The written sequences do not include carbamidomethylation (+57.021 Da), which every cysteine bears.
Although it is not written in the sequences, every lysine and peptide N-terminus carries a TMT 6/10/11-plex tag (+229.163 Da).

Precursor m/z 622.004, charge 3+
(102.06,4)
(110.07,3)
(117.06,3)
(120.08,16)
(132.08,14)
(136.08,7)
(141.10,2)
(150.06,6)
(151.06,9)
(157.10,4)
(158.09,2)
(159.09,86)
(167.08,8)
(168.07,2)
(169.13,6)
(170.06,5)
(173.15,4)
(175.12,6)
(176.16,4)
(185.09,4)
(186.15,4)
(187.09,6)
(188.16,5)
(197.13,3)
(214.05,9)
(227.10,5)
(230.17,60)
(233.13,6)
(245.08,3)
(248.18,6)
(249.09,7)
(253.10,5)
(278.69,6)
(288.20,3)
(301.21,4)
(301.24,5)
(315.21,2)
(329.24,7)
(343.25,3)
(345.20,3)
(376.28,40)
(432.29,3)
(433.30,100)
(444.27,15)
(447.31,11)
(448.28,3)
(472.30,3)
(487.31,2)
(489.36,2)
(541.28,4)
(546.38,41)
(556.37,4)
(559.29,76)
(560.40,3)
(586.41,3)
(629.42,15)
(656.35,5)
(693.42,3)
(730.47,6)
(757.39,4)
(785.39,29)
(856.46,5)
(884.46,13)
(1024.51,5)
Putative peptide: VDDPEVWTM[Oxidation]LGK
Conf.: confident
Bonds covered: 10 of 11 | Observed mass: 1862.990 Da | Order not fixed by the main ion series: W7-T8
Annotated peaks: 433.30 is y2 | 159.09 is Imm-W | 559.29 is b3 | 230.17 is cleaved tag | 546.38 is y3 | 376.28 is y1 | 785.39 is b5 | 444.27 is b2 | 629.42 is y4-CH4SO | 884.46 is b6 | 249.09 is int(TM[Oxidation]) | 329.24 is b1 | 730.47 is y5-CH4SO | 656.35 is b4 | 301.24 is a1 | 227.10 is int(PE) | 856.46 is a6 | 757.39 is a5 | 102.06 is Imm-E | 541.28 is b3-H2O | 693.42 is y4

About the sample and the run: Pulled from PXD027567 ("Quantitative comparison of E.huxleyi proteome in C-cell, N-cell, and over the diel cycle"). The material is from Emiliania huxleyi. The digestion used trypsin. The mass spectrometer used was Q Exactive HF, with HCD as the fragmentation method.